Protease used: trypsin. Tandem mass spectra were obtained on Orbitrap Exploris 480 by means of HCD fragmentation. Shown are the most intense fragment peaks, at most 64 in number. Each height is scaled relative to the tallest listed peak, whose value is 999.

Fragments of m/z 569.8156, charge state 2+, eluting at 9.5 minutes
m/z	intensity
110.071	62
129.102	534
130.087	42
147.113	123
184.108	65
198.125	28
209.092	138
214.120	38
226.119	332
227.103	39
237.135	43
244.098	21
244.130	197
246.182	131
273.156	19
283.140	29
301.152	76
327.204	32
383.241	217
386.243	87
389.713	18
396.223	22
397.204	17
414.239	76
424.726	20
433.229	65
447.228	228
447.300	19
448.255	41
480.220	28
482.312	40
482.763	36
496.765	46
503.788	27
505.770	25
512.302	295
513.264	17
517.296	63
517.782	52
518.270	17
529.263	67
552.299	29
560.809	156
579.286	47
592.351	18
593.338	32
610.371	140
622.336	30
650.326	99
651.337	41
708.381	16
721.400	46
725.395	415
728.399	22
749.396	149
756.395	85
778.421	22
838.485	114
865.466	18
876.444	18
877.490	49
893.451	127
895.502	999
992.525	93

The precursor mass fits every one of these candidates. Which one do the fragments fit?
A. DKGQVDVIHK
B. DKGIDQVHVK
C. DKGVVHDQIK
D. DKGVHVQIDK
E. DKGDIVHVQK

Option B, DKGIDQVHVK.

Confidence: near certain, 99%
Peak assignments:
* 147.113 = y1
* 246.182 = y2
* 383.241 = y3
* 482.312 = y4
* 610.371 = y5
* 725.395 = y6
* 838.485 = y7
* 895.502 = y8
* 448.255 = y8^2+
* 512.302 = y9^2+
* 244.130 = b2
* 301.152 = b3
* 414.239 = b4
* 529.263 = b5
* 756.395 = b7
* 893.451 = b8
* 447.228 = b8^2+
* 992.525 = b9
* 496.765 = b9^2+
* 129.102 = y1-H2O
* 130.087 = y1-NH3
* 593.338 = y5-NH3
* 877.490 = y8-H2O
* 503.788 = y9-NH3^2+
* 226.119 = b2-H2O
* 227.103 = b2-NH3
* 283.140 = b3-H2O
* 396.223 = b4-H2O
* 397.204 = b4-NH3
* 273.156 = a3
* 386.243 = a4
* 728.399 = a7
* 560.809 = parent-H2O^2+
* 237.135 = int. VH
* 480.220 = int. DQVH
* 110.071 = immonium H